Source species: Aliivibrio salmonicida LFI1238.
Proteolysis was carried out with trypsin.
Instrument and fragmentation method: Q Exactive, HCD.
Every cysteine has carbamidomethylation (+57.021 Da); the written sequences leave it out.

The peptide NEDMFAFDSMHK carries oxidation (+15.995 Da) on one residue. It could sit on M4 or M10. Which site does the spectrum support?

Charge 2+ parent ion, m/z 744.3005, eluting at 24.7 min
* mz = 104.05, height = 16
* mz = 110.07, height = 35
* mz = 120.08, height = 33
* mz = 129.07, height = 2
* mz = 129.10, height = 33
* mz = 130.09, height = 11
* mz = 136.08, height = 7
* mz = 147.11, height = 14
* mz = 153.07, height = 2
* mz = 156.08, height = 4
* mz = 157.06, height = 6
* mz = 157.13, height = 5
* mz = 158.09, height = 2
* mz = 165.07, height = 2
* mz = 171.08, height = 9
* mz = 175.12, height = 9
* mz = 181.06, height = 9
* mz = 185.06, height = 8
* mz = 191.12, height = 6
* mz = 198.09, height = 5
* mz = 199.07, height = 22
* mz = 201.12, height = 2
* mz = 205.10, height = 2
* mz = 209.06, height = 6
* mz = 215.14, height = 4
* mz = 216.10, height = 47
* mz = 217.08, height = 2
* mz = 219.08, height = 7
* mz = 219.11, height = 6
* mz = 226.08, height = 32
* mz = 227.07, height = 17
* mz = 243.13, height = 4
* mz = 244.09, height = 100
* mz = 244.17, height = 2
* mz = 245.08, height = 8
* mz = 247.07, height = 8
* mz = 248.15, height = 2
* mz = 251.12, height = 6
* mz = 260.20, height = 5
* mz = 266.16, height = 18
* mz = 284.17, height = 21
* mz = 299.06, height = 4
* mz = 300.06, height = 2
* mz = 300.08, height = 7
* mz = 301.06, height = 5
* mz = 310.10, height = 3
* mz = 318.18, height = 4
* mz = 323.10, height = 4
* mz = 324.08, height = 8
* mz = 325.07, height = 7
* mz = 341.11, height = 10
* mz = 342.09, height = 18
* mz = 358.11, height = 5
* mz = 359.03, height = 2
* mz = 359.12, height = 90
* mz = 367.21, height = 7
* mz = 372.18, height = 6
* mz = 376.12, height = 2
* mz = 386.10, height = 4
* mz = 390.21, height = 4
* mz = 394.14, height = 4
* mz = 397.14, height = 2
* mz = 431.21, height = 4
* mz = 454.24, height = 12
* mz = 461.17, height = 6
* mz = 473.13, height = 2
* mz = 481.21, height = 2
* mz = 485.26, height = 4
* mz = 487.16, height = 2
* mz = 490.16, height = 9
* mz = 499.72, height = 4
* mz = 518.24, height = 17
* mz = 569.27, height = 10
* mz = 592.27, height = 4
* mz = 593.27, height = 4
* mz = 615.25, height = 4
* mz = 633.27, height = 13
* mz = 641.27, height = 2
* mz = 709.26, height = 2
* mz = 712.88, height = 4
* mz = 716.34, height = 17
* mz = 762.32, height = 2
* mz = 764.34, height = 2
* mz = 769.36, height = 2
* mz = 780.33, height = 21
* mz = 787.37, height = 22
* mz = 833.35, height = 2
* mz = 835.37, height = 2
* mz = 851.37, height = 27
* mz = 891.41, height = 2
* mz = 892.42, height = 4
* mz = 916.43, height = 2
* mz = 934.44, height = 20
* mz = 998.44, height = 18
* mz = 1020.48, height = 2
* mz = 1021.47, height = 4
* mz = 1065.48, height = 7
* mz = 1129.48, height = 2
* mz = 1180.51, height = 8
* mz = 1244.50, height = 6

The signal assigned to y6+ at 780.33, y7+ at 851.37 and y8+ at 998.44 is compatible with M10 and not with M4. Position of the modification: M10. Written out: NEDMFAFDSM(+15.99)HK.

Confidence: firm
Annotated peaks: 104.05 M immonium; 110.07 H immonium; 120.08 F immonium; 129.10 y1-H2O+; 130.09 y1-NH3+; 147.11 y1+; 191.12 internal FA-CO; 216.10 a2+; 217.08 internal ED-CO; 219.08 internal DM-CO; 219.11 internal FA; 226.08 b2-H2O+; 227.07 b2-NH3+; 244.09 b2+; 245.08 internal ED; 247.07 internal DM; 266.16 y2-H2O+; 284.17 y2+; 341.11 b3-H2O+; 342.09 b3-NH3+; 358.11 internal EDM-H2O; 359.12 b3+; 367.21 y3-CH4SO+; 376.12 internal EDM; 394.14 internal DMF; 431.21 y3+; 454.24 y4-CH4SO+; 473.13 b4-NH3+; 481.21 internal FAFD; 487.16 internal DSM(+15.99)H; 490.16 b4+; 499.72 y8++; 518.24 y4+; 569.27 y5-CH4SO+; 615.25 y5-H2O+; 633.27 y5+; 716.34 y6-CH4SO+; 762.32 y6-H2O+; 780.33 y6+; 787.37 y7-CH4SO+; 833.35 y7-H2O+; 851.37 y7+; 934.44 y8-CH4SO+; 998.44 y8+; 1065.48 y9-CH4SO+; 1129.48 y9+; 1180.51 y10-CH4SO+